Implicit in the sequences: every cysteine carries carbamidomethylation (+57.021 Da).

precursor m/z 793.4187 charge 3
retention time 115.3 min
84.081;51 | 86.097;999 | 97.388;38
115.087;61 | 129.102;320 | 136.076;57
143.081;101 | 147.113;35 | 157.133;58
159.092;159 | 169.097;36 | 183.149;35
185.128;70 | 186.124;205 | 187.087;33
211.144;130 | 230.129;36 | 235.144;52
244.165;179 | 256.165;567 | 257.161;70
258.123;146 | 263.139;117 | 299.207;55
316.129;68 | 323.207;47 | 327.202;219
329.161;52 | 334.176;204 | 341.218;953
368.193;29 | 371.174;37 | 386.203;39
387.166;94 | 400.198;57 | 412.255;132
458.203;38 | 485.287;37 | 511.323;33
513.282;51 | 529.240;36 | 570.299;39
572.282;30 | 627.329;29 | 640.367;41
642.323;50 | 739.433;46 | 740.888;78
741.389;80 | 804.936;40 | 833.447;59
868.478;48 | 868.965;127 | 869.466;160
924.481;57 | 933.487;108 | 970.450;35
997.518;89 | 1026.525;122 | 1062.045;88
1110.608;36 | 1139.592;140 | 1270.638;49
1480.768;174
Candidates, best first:
  AAIAWEAGKPLCIEEVEVAPPK - 0.99
Modifications: only the fixed ones | Monoisotopic mass: 2377.2352 Da | Precursor error: -0.4 ppm | Bond coverage: 19 of 21 | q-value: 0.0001 | Observed mass: 2377.234 Da
Annotated peaks:
86.097,L/I immonium
341.218,y3
256.165,b3
129.102,y1-H2O
327.202,b4
186.124,int GK
244.165,y2
1480.768,y13
869.466,y16++ isotope
159.092,W immonium
258.123,int AW
412.255,y4
211.144,int PL
868.965,y16++
1026.525,y18++
933.487,y17++
143.081,b2
387.166,int AWE
997.518,y9
1062.045,y19++
741.389,y13++ isotope
740.888,y13++
185.128,int AI
257.161,int AGK
316.129,int WE
115.087,a2
833.447,y15++
157.133,int AI-CO
924.481,y17-H2O++
299.207,a4
513.282,b5
84.081,K-NH3 immonium
642.323,b6
1270.638,y11
868.478,y8
323.207,y3-H2O
739.433,y7
640.367,y6
804.936,y14++
386.203,int EAGK
458.203,int AWEA
371.174,int PLC
485.287,a5
230.129,int AW-CO
1110.608,y10
169.097,int AP
183.149,int PL-CO
147.113,y1
511.323,y5

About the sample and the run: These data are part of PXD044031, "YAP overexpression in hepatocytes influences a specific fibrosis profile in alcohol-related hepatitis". The sample derives from Homo sapiens. Experimental condition: material: liver tissue; extract: insoluble fraction (RIPA pellet re-extraction). The protease used was trypsin. Fragmentation: HCD; instrument: Q Exactive Plus.